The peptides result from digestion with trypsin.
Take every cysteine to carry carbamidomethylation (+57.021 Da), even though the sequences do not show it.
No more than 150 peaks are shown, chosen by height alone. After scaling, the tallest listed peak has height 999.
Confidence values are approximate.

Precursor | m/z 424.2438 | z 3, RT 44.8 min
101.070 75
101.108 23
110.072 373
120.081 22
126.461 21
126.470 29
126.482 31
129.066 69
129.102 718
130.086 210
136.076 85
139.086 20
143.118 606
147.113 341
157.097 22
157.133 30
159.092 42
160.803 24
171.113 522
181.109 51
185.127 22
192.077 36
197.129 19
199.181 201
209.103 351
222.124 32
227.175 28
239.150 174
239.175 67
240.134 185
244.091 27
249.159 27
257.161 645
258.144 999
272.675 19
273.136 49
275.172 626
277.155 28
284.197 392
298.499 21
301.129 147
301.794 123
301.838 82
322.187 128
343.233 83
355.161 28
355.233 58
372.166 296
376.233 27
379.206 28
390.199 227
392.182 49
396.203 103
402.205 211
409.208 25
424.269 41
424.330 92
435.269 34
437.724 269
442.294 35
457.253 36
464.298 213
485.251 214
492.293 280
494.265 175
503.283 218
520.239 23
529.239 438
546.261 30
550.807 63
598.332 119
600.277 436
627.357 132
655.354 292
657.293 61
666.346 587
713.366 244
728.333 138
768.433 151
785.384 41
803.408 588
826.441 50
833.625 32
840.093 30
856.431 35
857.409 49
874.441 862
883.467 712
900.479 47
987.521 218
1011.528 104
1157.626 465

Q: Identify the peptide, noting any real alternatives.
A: IGLIAHYLDQK
Est. probability: 0.99

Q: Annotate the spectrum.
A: 101.070 = immonium Q; 101.108 = immonium K; 110.072 = immonium H; 129.102 = y1-H2O; 130.086 = y1-NH3; 136.076 = immonium Y; 143.118 = a2; 147.113 = y1; 157.133 = int. IA-CO; 171.113 = b2; 181.109 = int. AH-CO; 185.127 = int. IA; 199.181 = int. LI-CO; 209.103 = int. AH; 227.175 = int. LI; 244.091 = int. DQ; 249.159 = int. YL-CO; 257.161 = y2-H2O; 258.144 = y2-NH3; 273.136 = int. HY-CO; 275.172 = y2; 277.155 = int. YL; 284.197 = b3; 301.129 = int. HY; 322.187 = int. IAH; 355.233 = int. GLIA; 372.166 = int. AHY; 390.199 = y3; 392.182 = int. YLD; 402.205 = y6++; 435.269 = int. LIAH; 437.724 = y7++; 485.251 = int. IAHY; 494.265 = y8++; 503.283 = y4; 520.239 = int. YLDQ; 529.239 = int. HYLD; 550.807 = y9++; 666.346 = y5; 768.433 = b7; 785.384 = y6-H2O; 803.408 = y6; 856.431 = y7-H2O; 857.409 = y7-NH3; 874.441 = y7; 987.521 = y8; 1157.626 = y10